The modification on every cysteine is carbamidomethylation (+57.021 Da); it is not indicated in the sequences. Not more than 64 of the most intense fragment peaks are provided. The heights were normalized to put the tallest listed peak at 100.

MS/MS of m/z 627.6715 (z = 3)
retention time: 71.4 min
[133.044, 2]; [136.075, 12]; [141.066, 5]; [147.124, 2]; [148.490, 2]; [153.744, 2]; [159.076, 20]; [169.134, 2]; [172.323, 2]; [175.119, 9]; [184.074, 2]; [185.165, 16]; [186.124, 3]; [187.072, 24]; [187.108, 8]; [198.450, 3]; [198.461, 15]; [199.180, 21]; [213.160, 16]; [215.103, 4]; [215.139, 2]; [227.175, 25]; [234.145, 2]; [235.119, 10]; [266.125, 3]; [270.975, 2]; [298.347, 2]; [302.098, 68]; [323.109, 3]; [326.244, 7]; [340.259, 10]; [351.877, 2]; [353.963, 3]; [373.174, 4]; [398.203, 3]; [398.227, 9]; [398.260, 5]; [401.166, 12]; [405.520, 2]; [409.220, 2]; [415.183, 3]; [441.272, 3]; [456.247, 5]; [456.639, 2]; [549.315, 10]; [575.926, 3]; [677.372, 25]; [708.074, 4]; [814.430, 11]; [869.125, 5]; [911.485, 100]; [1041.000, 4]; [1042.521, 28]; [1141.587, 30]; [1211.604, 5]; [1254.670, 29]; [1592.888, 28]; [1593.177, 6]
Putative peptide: DADVLIIVMPHQFLNR (99%)
Modifications: none
Error: -2.7 ppm
Explained intensity: 77%
Neutral mass: 1879.993 Da
Stretches of unproven order: D1-A2, F13-N15
Fragment ions: a2+ 159.076, y1+ 175.119, internal VL-CO 185.165, b2+ 187.072, internal DV-CO 187.108, internal LI-CO 199.180, internal VL 213.160, internal DV 215.103, internal LI 227.175, internal PH 235.119, internal HQ 266.125, b3+ 302.098, internal VLI 326.244, internal LII 340.259, a4+ 373.174, b4+ 401.166, internal DVLI 441.272, y7++ 456.247, y4+ 549.315, y5+ 677.372, y6+ 814.430, y7+ 911.485, y8+ 1042.521, y9+ 1141.587, y10+ 1254.670

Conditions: The sample derives from Schistosoma mansoni. Conditions of this sample: material: esophageal fragment; time: adult, 45 days after mouse infection. The peptides result from digestion with trypsin.